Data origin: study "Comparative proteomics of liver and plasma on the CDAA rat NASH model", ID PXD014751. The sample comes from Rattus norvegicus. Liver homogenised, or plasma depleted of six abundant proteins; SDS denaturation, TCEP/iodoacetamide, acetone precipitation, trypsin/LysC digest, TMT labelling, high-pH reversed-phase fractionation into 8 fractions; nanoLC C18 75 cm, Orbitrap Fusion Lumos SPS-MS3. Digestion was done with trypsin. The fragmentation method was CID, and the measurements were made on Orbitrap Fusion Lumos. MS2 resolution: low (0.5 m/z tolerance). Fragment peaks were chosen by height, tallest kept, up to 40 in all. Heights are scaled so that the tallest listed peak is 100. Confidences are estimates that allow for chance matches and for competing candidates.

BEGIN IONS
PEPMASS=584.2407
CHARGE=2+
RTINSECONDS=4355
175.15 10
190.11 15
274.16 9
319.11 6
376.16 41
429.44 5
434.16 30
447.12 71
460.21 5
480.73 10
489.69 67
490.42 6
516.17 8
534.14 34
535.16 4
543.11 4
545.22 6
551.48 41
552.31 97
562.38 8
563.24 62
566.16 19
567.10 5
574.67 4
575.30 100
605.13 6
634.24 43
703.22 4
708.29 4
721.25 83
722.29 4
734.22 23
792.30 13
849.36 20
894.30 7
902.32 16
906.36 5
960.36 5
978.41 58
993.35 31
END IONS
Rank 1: (+42.01)-M(+15.99)EGASAEC(+57.02)VR (confidence 99%)
Mods: acetylation on the N-terminus, oxidation on M1 and carbamidomethylation on C8; Monoisotopic mass: 1166.4696 Da; Matched intensity: 78%; Bond coverage: 9 of 9; Protein's organism: Rattus norvegicus
Assignments: 175.15 y1, 190.11 b1, 274.16 y2, 319.11 b2, 376.16 b3, 434.16 y3, 447.12 b4, 480.73 y9-18^2, 489.69 y9^2, 516.17 b5-18, 534.14 b5, 535.16 b5 iso1, 545.22 y4-18, 563.24 y4, 575.30 prec-18^2, 605.13 b6, 634.24 y5, 703.22 y6-18, 721.25 y6, 722.29 y6 iso1, 734.22 b7, 792.30 y7, 849.36 y8, 894.30 b8, 960.36 y9-18, 978.41 y9, 993.35 b9